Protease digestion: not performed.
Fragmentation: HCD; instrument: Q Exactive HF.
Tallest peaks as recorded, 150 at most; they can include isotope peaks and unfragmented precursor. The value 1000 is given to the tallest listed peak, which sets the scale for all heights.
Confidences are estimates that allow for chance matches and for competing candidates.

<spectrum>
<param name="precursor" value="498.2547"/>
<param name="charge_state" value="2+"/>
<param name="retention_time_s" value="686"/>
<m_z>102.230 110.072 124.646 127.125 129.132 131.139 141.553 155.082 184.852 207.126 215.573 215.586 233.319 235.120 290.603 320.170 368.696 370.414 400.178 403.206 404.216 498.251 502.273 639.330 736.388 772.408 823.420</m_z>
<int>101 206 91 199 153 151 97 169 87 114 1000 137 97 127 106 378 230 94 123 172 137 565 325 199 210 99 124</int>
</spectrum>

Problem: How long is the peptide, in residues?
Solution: 9 residues.

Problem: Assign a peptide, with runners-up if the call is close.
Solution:
- ATSPHVNNR (confident, 99%)

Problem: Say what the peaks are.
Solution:
  110.072 H immonium
  155.082 b2-H2O
  207.126 internal PH-CO
  235.120 internal PH
  320.170 y5²⁺
  368.696 y6²⁺
  403.206 y3
  498.251 parent²⁺
  502.273 y4
  639.330 y5
  736.388 y6
  823.420 y7

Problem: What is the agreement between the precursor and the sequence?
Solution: Theoretical m/z = 498.2545, thus error = +0.4 ppm.

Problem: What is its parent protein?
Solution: Multiple epidermal growth factor-like domains protein 10 (MEGF10, Q96KG7), residues 937 to 945.

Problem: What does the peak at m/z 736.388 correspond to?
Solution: The peak at m/z 736.388 is the ion y6, which here means the last 6 residues (PHVNNR), charge 1+.